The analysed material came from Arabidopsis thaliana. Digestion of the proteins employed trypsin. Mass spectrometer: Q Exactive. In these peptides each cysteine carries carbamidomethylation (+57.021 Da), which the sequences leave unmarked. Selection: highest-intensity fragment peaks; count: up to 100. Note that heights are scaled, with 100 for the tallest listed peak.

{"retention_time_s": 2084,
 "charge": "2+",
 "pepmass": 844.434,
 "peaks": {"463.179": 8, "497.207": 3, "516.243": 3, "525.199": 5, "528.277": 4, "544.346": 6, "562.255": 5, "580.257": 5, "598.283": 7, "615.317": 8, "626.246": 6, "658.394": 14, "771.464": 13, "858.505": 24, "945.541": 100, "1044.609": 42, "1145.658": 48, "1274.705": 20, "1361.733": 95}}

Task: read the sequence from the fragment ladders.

A neutral mass of 1686.853 Da follows from the precursor at m/z 844.434 with charge 2+.

y ladder, starting at 19.018 for water plus a proton, read from the C-terminus:
y 544.346: +525.328 = a gap, not read here
y 658.394: +114.048 = N
y 771.464: +113.070 = L/I
y 858.505: +87.041 = S
y 945.541: +87.036 = S
y 1044.609: +99.068 = V
y 1145.658: +101.049 = T
y 1274.705: +129.047 = E
y 1361.733: +87.028 = S
What is left from the last y ion to MH+: 326.13 = possibly Y + Y

These steps get as far as [326.13 Da]SETVSSLN[525.328 Da], leaving the gaps open. L stands for leucine or isoleucine, which have the same mass.

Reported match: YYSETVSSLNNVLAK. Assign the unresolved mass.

- YY: calculated 326.127, observed 326.13
- NVLAK: calculated 525.327, observed 525.328
The whole peptide comes to 1686.846 Da, against 1686.853 measured.

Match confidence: almost certain, 99%
Identified fragments: 945.541 [y9] | 1361.733 [y13] | 1145.658 [y11] | 1044.609 [y10] | 858.505 [y8] | 1274.705 [y12] | 658.394 [y6] | 771.464 [y7] | 626.246 [b5-H2O] | 544.346 [y5] | 525.199 [b4-H2O]